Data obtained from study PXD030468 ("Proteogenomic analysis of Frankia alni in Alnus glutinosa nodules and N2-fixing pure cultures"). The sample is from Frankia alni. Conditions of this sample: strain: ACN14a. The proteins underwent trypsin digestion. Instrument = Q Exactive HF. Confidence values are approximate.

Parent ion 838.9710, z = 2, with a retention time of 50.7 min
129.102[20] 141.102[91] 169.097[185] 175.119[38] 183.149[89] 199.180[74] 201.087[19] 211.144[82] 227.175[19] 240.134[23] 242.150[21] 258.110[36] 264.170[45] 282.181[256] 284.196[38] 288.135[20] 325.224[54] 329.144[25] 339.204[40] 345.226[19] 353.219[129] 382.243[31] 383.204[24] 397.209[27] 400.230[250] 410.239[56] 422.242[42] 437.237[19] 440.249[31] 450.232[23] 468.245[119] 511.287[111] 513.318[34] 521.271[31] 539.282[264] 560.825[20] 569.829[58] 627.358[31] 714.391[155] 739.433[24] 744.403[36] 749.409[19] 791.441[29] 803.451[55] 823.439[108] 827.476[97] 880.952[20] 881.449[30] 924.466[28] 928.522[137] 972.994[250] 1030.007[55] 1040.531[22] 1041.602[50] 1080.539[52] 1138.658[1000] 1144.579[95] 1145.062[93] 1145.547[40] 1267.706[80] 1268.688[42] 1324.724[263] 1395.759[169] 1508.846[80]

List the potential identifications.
{"APLAGEPLTISNIPAGR": "99%"}

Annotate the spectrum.
141.102: a2+; 169.097: b2+; 175.119: y1+; 183.149: int(PL-CO); 211.144: int(PL); 242.150: int(LAG); 258.110: int(AGE); 264.170: b3-H2O+; 282.181: b3+; 325.224: a4+; 339.204: int(PLAG); 353.219: b4+; 382.243: a5+; 383.204: y4-NH3+; 397.209: int(GEPL); 400.230: y4+; 410.239: b5+; 468.245: int(PLAGE); 511.287: a6+; 513.318: y5+; 521.271: b6-H2O+; 539.282: b6+; 560.825: y11-H2O++; 569.829: y11++; 627.358: y6+; 714.391: y7+; 803.451: y16++; 827.476: y8+; 928.522: y9+; 1041.602: y10+; 1138.658: y11+; 1267.706: y12+; 1324.724: y13+; 1395.759: y14+; 1508.846: y15+

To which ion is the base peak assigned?
Identity of m/z 1138.658: y11+ - the last 11 residues (PLTISNIPAGR), charge 1+.

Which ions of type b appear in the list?
b2, b3, b4, b5 and b6.